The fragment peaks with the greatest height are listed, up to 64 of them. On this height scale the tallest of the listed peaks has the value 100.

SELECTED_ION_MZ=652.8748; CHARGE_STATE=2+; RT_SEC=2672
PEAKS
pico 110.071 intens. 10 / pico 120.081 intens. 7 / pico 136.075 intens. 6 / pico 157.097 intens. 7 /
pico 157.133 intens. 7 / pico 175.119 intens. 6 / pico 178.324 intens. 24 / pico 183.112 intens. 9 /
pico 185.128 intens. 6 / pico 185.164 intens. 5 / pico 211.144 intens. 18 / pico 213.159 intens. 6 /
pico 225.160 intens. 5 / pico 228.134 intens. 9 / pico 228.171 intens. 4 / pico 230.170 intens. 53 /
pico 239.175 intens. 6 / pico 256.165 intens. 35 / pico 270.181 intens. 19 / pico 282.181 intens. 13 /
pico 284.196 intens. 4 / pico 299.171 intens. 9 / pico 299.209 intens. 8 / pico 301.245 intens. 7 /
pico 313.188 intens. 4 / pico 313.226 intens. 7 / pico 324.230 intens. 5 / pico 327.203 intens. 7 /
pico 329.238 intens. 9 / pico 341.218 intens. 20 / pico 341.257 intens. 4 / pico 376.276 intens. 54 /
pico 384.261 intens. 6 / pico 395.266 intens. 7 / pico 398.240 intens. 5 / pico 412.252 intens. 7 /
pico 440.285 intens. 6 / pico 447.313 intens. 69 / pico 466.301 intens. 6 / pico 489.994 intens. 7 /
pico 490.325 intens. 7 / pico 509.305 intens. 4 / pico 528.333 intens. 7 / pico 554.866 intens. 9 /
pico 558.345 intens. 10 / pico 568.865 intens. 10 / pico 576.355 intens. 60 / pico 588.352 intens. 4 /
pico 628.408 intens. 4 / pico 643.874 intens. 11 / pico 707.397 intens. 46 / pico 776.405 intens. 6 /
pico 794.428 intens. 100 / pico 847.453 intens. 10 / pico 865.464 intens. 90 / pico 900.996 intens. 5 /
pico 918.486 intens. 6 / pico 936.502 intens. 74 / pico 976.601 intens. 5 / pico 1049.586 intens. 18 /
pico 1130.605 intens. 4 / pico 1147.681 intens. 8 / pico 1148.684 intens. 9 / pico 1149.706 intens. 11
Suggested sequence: VGVLAASMEAK[TMT6plex] (high, 99%)
Mods: a TMT 6/10/11-plex tag on K11
Molecular formula: C54[13C]4H102N13[15N]O17S
Calculated mass: 1303.7373 Da
Share of listed intensity explained: 70%
Bonds covered: 9 of 10
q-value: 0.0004
Species: Homo sapiens
Order taken from the database: V1-G2
Interpreted peaks:
- 376.276: y1+
- 447.313: y2+
- 576.355: y3+
- 707.397: y4+
- 794.428: y5+
- 865.464: y6+
- 936.502: y7+
- 1049.586: y8+
- 157.097: b2+
- 256.165: b3+
- 440.285: b5+
- 558.345: y3-H2O+
- 847.453: y6-H2O+
- 918.486: y7-H2O+
- 228.171: a3+
- 643.874: parent-H2O++
- 157.133: int LA-CO
- 185.128: int LA
- 185.164: int VL-CO
- 213.159: int VL
- 270.181: int GVL
- 284.196: int VLA
- 341.218: int GVLA
- 230.170: intact tag

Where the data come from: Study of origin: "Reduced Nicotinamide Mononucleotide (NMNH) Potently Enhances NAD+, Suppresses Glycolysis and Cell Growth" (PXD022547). Sample from Homo sapiens. Recorded for this sample: material: cultured cells. The protease here was trypsin. Measured on Orbitrap Fusion Lumos (HCD).